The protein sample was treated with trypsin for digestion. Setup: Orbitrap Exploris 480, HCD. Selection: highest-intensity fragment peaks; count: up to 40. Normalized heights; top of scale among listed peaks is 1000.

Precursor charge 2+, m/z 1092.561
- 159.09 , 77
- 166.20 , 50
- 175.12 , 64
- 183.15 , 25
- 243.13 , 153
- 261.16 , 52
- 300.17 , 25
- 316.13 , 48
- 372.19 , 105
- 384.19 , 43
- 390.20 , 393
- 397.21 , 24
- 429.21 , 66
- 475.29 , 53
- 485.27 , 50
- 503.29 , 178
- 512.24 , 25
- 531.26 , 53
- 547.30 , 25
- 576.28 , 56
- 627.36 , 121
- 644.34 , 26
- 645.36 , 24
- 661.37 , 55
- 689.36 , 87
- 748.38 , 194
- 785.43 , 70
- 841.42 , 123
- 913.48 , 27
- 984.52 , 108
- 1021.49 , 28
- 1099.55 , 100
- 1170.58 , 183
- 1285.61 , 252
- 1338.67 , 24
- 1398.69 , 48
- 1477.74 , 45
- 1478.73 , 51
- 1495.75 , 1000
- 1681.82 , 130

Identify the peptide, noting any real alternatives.
ELFLWPIN[+0.9840]ADAQGTPQQVR
Assignment confidence: very high
Lower-ranked matches: none in contention

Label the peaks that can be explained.
175.12 y1 | 627.36 y5 | 785.43 y7 | 913.48 y8 | 984.52 y9 | 1099.55 y10 | 1170.58 y11 | 1285.61 y12 | 1398.69 y13 | 1495.75 y14 | 748.38 y14++ | 1681.82 y15 | 841.42 y15++ | 243.13 b2 | 390.20 b3 | 503.29 b4 | 689.36 b5 | 1477.74 y14-H2O | 1478.73 y14-NH3 | 372.19 b3-H2O | 485.27 b4-H2O | 475.29 a4 | 661.37 a5 | 261.16 int. LF | 300.17 int. LW | 384.19 int. QGTP | 512.24 int. PIN[+0.9840]AD | 159.09 immonium W